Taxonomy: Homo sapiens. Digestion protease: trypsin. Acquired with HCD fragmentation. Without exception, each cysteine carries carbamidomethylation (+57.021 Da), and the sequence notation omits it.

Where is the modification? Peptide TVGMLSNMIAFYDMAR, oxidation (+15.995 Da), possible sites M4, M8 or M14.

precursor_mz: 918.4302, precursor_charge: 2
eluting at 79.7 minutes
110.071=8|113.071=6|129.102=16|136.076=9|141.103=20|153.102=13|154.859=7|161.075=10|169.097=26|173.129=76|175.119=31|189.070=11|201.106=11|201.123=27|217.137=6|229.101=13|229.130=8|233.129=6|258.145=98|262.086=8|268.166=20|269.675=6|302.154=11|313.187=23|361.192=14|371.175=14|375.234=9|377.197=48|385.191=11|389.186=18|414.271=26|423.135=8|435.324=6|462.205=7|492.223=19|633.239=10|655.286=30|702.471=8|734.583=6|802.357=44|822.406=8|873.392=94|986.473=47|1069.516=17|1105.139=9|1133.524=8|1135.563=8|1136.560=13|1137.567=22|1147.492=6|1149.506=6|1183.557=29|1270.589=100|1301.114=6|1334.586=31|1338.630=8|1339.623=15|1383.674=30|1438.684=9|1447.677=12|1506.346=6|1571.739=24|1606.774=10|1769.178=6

A fit to b4 at 389.186, y11 at 1334.586 and y12 at 1447.677 is obtained with M8 and not with M4. The evidence from y3 at 377.197, y7 at 873.392 and y8 at 986.473 fits M8 and not M14. The modification is placed on M8, which gives TVGMLSNM[Oxidation]IAFYDMAR.

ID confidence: 99%
Peak assignments: 175.119 = y1; 377.197 = y3; 492.223 = y4; 655.286 = y5; 802.357 = y6; 873.392 = y7; 986.473 = y8; 1133.524 = y9; 1334.586 = y11; 1447.677 = y12; 201.123 = b2; 258.145 = b3; 389.186 = b4; 229.130 = y2-NH3; 1069.516 = y9-CH4SO; 1183.557 = y10-CH4SO; 1270.589 = y11-CH4SO; 1383.674 = y12-CH4SO; 1571.739 = y14-CH4SO; 371.175 = b4-H2O; 173.129 = a2; 361.192 = a4; 161.075 = int. GM-CO; 189.070 = int. GM; 262.086 = int. NM[Oxidation]; 302.154 = int. GML; 462.205 = int. LSNM[Oxidation]; 136.076 = Imm-Y